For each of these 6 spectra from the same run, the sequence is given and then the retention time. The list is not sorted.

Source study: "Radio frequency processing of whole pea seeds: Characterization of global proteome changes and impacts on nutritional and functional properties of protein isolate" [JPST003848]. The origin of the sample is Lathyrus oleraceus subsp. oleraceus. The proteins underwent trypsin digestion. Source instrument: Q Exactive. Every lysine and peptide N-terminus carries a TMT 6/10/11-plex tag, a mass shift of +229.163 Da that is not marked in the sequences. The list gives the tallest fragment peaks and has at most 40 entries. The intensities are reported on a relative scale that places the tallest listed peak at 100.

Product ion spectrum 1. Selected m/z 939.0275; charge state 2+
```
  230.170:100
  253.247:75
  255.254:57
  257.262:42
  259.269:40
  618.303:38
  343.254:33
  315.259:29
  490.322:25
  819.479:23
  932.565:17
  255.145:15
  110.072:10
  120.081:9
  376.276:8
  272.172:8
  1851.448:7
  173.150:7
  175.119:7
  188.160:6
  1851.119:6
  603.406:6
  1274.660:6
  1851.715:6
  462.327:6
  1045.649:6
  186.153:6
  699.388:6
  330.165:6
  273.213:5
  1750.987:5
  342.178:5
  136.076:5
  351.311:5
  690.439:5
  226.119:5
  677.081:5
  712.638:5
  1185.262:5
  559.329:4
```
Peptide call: IFISELLVDQMSPR (confident)
Matched peaks:
- 175.119: y1
- 272.172: y2
- 618.303: y5
- 343.254: b1
- 490.322: b2
- 603.406: b3
- 690.439: b4
- 819.479: b5
- 932.565: b6
- 1045.649: b7
- 255.145: y2-NH3
- 342.178: y3-NH3
- 315.259: a1
- 462.327: a2
- 330.165: int ISE
- 120.081: immonium F
- 230.170: tag ion
Eluted at 86.9 min

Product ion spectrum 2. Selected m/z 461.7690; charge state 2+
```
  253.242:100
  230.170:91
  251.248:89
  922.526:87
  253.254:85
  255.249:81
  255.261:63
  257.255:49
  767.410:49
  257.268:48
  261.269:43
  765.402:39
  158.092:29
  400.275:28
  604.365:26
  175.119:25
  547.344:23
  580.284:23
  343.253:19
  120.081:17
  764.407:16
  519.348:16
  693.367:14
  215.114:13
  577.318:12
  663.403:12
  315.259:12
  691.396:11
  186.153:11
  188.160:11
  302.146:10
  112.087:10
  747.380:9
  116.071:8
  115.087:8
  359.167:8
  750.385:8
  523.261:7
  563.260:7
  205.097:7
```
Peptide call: LGFGSGR (confident)
Matched peaks:
- 175.119: y1
- 523.261: y5
- 580.284: y6
- 343.253: b1
- 400.275: b2
- 547.344: b3
- 604.365: b4
- 691.396: b5
- 158.092: y1-NH3
- 215.114: y2-NH3
- 302.146: y3-NH3
- 359.167: y4-NH3
- 563.260: y6-NH3
- 315.259: a1
- 519.348: a3
- 663.403: a5
- 922.526: parent
- 112.087: immonium R-NH3
- 120.081: immonium F
- 230.170: tag ion
Eluted at 35.4 min

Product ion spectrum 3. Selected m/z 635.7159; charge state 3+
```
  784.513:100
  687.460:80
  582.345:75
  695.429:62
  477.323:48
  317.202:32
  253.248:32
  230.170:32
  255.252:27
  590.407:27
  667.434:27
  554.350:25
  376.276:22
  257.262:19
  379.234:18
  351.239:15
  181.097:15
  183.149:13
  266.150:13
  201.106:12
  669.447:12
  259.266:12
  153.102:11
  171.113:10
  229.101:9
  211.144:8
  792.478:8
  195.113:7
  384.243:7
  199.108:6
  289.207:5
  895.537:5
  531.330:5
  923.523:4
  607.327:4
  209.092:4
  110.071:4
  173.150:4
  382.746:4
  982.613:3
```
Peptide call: SPPAIPMPTPPLTK (confident)
Matched peaks:
- 376.276: y1
- 477.323: y2
- 590.407: y3
- 687.460: y4
- 784.513: y5
- 982.613: y7
- 317.202: b1
- 582.345: b4
- 695.429: b5
- 792.478: b6
- 923.523: b7
- 669.447: y4-H2O
- 384.243: y5-NH3^2
- 289.207: a1
- 554.350: a4
- 667.434: a5
- 171.113: int PT-CO
- 181.097: int PT-H2O
- 183.149: int IP-CO
- 195.113: int PP
- 199.108: int PT
- 201.106: int PM-CO
- 211.144: int IP
- 229.101: int PM
- 266.150: int PPA
- 379.234: int PPAI
- 607.327: int PPAIPM
- 230.170: tag ion
Eluted at 68.4 min

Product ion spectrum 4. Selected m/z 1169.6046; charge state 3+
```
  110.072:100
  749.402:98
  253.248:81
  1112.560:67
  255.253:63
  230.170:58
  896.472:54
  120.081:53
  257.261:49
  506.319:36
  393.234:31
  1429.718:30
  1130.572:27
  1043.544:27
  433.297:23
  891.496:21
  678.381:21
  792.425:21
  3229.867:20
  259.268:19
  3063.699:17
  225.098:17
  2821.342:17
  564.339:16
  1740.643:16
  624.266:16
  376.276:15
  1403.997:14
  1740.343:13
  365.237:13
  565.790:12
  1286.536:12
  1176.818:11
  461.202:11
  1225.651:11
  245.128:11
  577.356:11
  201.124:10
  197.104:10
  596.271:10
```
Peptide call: YLAGDFFSLADLSHLPFTDYIVNNMGK (confident)
Matched peaks:
- 376.276: y1
- 433.297: y2
- 564.339: y3
- 678.381: y4
- 792.425: y5
- 891.496: y6
- 393.234: b1
- 506.319: b2
- 577.356: b3
- 749.402: b5
- 896.472: b6
- 1043.544: b7
- 1130.572: b8
- 1429.718: b11
- 1112.560: b8-H2O
- 1225.651: b9-H2O
- 365.237: a1
- 197.104: int SH-CO
- 201.124: int SL
- 225.098: int SH
- 245.128: int PF
- 461.202: int PFTD
- 624.266: int PFTDY
- 110.072: immonium H
- 120.081: immonium F
- 230.170: tag ion
Eluted at 104.8 min

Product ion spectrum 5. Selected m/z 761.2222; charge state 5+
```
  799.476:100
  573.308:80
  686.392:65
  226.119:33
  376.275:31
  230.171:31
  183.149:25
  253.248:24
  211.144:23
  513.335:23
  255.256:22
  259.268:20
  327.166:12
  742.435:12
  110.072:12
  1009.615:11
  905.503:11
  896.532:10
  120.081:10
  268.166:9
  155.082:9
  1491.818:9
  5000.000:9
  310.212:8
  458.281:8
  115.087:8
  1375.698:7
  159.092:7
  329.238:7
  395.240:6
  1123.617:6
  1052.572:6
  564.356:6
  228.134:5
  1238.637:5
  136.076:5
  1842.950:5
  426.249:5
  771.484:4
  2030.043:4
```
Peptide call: VEDILPIVAPQTPGLWLNIQHDAFYTQHK (confident)
Matched peaks:
- 376.275: y1
- 513.335: y2
- 742.435: y4
- 905.503: y5
- 1052.572: y6
- 1123.617: y7
- 1238.637: y8
- 1375.698: y9
- 2030.043: y14
- 329.238: b1
- 458.281: b2
- 573.308: b3
- 686.392: b4
- 799.476: b5
- 896.532: b6
- 1009.615: b7
- 771.484: a5
- 155.082: int PG
- 183.149: int LP-CO
- 211.144: int LP
- 226.119: int PQ
- 228.134: int LN
- 268.166: int VAP
- 310.212: int PIV
- 327.166: int PQT
- 110.072: immonium H
- 120.081: immonium F
- 136.076: immonium Y
- 159.092: immonium W
- 230.171: tag ion
Eluted at 86.9 min

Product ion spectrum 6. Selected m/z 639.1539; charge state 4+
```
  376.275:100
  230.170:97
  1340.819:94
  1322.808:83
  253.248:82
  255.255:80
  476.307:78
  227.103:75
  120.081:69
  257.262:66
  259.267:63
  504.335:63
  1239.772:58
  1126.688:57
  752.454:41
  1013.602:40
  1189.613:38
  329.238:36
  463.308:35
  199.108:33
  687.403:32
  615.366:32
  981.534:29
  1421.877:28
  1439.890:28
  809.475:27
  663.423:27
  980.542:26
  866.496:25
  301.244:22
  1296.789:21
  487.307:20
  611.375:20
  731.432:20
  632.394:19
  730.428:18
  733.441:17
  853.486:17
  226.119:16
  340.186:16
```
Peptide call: AEKPELLTVILPQSLSK (confident)
Matched peaks:
- 376.275: y1
- 463.308: y2
- 663.423: y4
- 1013.602: b5
- 1126.688: b6
- 1239.772: b7
- 1340.819: b8
- 1439.890: b9
- 1322.808: b8-H2O
- 1421.877: b9-H2O
- 340.186: int PEL
- 230.170: tag ion
Another precursor seems to contribute: VFYLGGNPEIEFPETQQK, charge 4, m/z 639.35; its peaks: b2 476.307, y2 504.335, y3 632.394, y4 733.441, b4 752.454, b5 809.475, b6 866.496, b7 980.542
Eluted at 76.1 min